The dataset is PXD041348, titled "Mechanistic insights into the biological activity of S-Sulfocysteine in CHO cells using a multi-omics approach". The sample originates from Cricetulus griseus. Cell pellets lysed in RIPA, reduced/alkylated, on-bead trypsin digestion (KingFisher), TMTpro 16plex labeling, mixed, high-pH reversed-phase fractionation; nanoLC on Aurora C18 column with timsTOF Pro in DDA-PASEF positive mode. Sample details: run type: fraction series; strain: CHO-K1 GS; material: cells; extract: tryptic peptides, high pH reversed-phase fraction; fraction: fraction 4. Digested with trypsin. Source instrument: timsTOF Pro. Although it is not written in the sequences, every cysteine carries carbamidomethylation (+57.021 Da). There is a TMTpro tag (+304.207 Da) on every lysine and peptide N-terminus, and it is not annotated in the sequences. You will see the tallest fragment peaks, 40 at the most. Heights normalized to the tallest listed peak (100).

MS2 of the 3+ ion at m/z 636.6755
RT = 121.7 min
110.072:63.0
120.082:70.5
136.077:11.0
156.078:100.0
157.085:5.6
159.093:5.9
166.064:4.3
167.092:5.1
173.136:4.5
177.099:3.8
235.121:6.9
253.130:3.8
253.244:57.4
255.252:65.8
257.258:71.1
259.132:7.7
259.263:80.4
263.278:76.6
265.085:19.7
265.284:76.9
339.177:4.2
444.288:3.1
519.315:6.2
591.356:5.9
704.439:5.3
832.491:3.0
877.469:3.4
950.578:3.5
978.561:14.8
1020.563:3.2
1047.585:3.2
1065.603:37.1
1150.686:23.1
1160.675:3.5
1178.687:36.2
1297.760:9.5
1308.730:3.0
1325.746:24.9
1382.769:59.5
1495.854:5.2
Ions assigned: y1+ at 156.078 | y2+ at 253.130 | b5+ at 978.561 | b6+ at 1065.603 | b7+ at 1178.687 | b8+ at 1325.746 | b9+ at 1382.769 | b10+ at 1495.854 | y2-H2O+ at 235.121 | b2-NH3+ at 591.356 | b3-NH3+ at 704.439 | b4-NH3+ at 832.491 | b6-H2O+ at 1047.585 | b7-H2O+ at 1160.675 | b8-NH3+ at 1308.730 | a5+ at 950.578 | a7+ at 1150.686 | a8+ at 1297.760 | immonium H at 110.072 | immonium F at 120.082
Rank 1: RFIQESIFGICPH
Confidence in the match: very strong
Modifications: only the fixed ones | Formula: C81[13C]7H135N21[15N]2O22S | Precursor error: -0.1 ppm | Matched intensity: 48% | Precursor neutral mass: 1907.005 Da | Stretches of unproven order: R1-E5